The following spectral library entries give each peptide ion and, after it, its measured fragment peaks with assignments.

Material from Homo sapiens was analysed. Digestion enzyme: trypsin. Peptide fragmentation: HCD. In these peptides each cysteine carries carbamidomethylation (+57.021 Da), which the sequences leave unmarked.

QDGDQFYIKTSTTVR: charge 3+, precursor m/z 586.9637
mz[1068.608]=10 (y9)
mz[949.407]=10 (b8-H2O)
mz[905.543]=22 (y8)
mz[836.321]=18 (b7-H2O)
mz[816.410]=10 (y14²⁺ isotope)
mz[815.912]=9 (y14²⁺)
mz[809.324]=4
mz[792.458]=48 (y7)
mz[758.895]=15 (y13²⁺ isotope)
mz[758.394]=15 (y13²⁺)
mz[729.884]=4 (y12²⁺)
mz[715.368]=7
mz[674.248]=19 (b6-NH3)
mz[673.260]=17 (b6-H2O)
mz[672.372]=9 (y11²⁺)
mz[664.363]=100 (y6)
mz[663.859]=21 (y11-NH3²⁺)
mz[663.367]=6 (y11-H2O²⁺)
mz[646.353]=8 (y6-H2O)
mz[611.208]=4
mz[608.342]=18 (y10²⁺)
mz[602.279]=5
mz[581.292]=46 (precursor-NH3³⁺)
mz[580.958]=37 (precursor-H2O³⁺)
mz[575.288]=9
mz[574.954]=6
mz[563.316]=38 (y5)
mz[534.808]=18 (y9²⁺)
mz[527.176]=13 (b5-NH3)
mz[526.191]=9 (b5-H2O)
mz[509.162]=5
mz[476.283]=17 (y4)
mz[473.237]=4
mz[453.275]=8 (y8²⁺)
mz[444.270]=3 (y8-H2O²⁺)
mz[439.199]=4 (QFY internal)
mz[416.142]=10 (b4)
mz[399.115]=17 (b4-NH3)
mz[398.131]=10 (b4-H2O)
mz[396.733]=23 (y7²⁺)
mz[388.221]=7 (y7-NH3²⁺)
mz[375.236]=7 (y3)
mz[353.109]=8
mz[335.098]=6
mz[311.139]=7 (FY internal)
mz[301.188]=5
mz[301.115]=6 (b3)
mz[284.087]=5 (b3-NH3)
mz[283.145]=7 (FY-CO internal)
mz[283.106]=4 (b3-H2O)
mz[249.160]=7
mz[244.093]=9 (b2)
mz[242.187]=7 (IK internal)
mz[227.066]=18 (b2-NH3)
mz[226.083]=5 (b2-H2O)
mz[199.072]=6
mz[198.088]=6
mz[181.061]=10
mz[175.119]=11 (y1)
mz[173.056]=5 (DG internal)
mz[136.076]=24 (Imm-Y)
mz[129.103]=48
mz[127.050]=4
mz[120.081]=10 (Imm-F)
Certainty: near certain

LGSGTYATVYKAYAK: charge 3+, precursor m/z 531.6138
mz[1244.225]=20
mz[1175.085]=19
mz[1014.565]=81 (y9)
mz[943.520]=79 (y8)
mz[848.417]=60
mz[842.486]=19 (y7)
mz[775.449]=24
mz[752.382]=26
mz[743.408]=100 (y6)
mz[740.377]=71 (y14²⁺)
mz[731.367]=27 (y14-H2O²⁺)
mz[617.821]=20
mz[609.319]=17
mz[599.349]=32
mz[597.298]=19
mz[589.312]=29 (y10²⁺)
mz[583.569]=19
mz[529.312]=61
mz[499.745]=72
mz[469.243]=16
mz[464.956]=28
mz[452.251]=22 (y4)
mz[398.152]=16
mz[362.325]=15
mz[327.654]=14
mz[298.213]=18
mz[265.154]=15
mz[253.141]=68
mz[243.132]=15
mz[228.097]=14
mz[218.151]=14 (y2)
mz[215.138]=19
mz[187.143]=19
mz[177.533]=15
mz[175.119]=11
mz[173.128]=22
mz[171.113]=33 (b2)
mz[156.811]=11
mz[155.398]=10
mz[147.113]=22 (y1)
mz[143.118]=22 (a2)
mz[136.076]=64 (Imm-Y)
mz[130.086]=21 (y1-NH3)
mz[129.102]=80 (y1-H2O)
mz[123.493]=9
mz[111.063]=8
Certainty: near certain